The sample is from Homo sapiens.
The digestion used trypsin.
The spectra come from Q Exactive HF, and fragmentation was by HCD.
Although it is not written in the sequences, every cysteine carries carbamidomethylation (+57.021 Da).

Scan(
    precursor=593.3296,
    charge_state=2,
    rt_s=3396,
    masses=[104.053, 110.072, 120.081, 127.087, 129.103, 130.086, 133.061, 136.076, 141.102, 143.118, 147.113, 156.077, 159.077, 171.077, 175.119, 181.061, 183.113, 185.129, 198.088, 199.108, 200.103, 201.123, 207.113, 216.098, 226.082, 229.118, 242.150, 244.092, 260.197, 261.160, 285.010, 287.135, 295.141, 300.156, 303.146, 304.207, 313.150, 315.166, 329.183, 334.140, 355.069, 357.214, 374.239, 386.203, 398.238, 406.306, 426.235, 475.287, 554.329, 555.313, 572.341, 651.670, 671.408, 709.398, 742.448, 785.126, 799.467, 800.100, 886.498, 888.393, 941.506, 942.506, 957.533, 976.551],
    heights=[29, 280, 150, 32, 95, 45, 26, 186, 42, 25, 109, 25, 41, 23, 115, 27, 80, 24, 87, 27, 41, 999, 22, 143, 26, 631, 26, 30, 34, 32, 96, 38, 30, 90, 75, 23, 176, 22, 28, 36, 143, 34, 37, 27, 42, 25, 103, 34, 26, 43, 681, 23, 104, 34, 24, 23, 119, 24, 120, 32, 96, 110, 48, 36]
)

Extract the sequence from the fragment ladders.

The precursor sits at m/z 593.3296 with charge 2+, so the neutral mass is 1184.645 Da.

y series | from C-terminus | start H2O + H+ (19.018):
y1 147.113: +128.095 = K
y2 260.197: +113.084 = L/I
y3 374.239: +114.042 = N
y4 475.287: +101.048 = T
y5 572.341: +97.054 = P
y6 671.408: +99.067 = V
y7 742.448: +71.040 = A
y8 799.467: +57.019 = G
y9 886.498: +87.031 = S
y10 957.533: +71.035 = A
Gap from the last y ion to MH+: 228.12 = a gap that may be D + L/I, or E + V (this step gives no order)

The b series is read from the N-terminus and starts from a proton (1.007):
b2 229.118: +228.111 = a gap that may be D + L/I, or E + V, or M + P (this step gives no order)
b3 300.156: +71.038 = A

That gives <gap 228.111>ASGAVPTNLK; these steps do not settle the rest. L = Leu or Ile.

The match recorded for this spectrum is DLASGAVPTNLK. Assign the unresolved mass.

Gap 228.111 -> DL (228.111)
Calculated mass 1184.640 Da; observed 1184.645 Da.

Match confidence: 0.99
Labelled peaks:
m/z 129.103: y1-H2O
m/z 130.086: y1-NH3
m/z 147.113: y1
m/z 159.077: internal-AS
m/z 185.129: internal-LA
m/z 198.088: internal-TN-H2O
m/z 199.108: internal-PT
m/z 201.123: a2
m/z 216.098: internal-TN
m/z 229.118: b2
m/z 260.197: y2
m/z 287.135: internal-ASGA
m/z 295.141: internal-PTN-H2O
m/z 300.156: b3
m/z 313.150: internal-PTN
m/z 315.166: internal-SGAV
m/z 329.183: internal-TNL
m/z 357.214: y3-NH3
m/z 374.239: y3
m/z 426.235: internal-PTNL
m/z 475.287: y4
m/z 554.329: y5-H2O
m/z 555.313: y5-NH3
m/z 572.341: y5
m/z 671.408: y6
m/z 742.448: y7
m/z 799.467: y8
m/z 886.498: y9
m/z 957.533: y10